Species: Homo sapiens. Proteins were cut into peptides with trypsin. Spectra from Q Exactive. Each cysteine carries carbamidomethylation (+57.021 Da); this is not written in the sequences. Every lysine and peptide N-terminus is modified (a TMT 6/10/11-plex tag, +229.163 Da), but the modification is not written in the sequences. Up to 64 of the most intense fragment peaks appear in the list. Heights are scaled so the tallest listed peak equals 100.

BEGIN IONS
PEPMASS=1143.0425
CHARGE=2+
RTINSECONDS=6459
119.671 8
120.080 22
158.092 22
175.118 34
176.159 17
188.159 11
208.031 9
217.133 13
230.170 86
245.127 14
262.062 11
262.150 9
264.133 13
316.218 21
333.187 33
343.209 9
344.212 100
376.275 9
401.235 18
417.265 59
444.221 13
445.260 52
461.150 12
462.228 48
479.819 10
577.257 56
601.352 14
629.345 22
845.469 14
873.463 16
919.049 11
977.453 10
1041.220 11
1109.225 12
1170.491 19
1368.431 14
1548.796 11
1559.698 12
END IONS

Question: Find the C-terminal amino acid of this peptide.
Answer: Arginine (R).

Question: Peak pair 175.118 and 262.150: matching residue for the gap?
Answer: Difference 87.032, in line with serine (S) (residue mass 87.032).

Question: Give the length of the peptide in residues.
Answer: A total of 18 residues.

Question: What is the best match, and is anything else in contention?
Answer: NTPSPFIETFTEDDEASR, 99%

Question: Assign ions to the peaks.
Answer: immonium F (120.080), y(1)-NH3 (158.092), y(1) (175.118), intact tag (230.170), y(2)-NH3 (245.127), y(2) (262.150), a(1) (316.218), y(3) (333.187), b(1) (344.212), a(2) (417.265), y(4)-H2O (444.221), b(2) (445.260), internal-TEDD (461.150), y(4) (462.228), y(5) (577.257), a(4) (601.352), b(4) (629.345), a(6) (845.469), b(6) (873.463), y(10) (1170.491)

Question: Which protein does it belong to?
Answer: Glutamate--cysteine ligase catalytic subunit (GCLC, P48506), residues 212 to 229.

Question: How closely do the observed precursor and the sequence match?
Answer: The calculated value is m/z 1143.0422, and the resulting error is +0.3 ppm.

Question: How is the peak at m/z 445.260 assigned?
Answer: m/z 445.260 is identified as b(2), representing the first 2 residues (NT), charge 1+.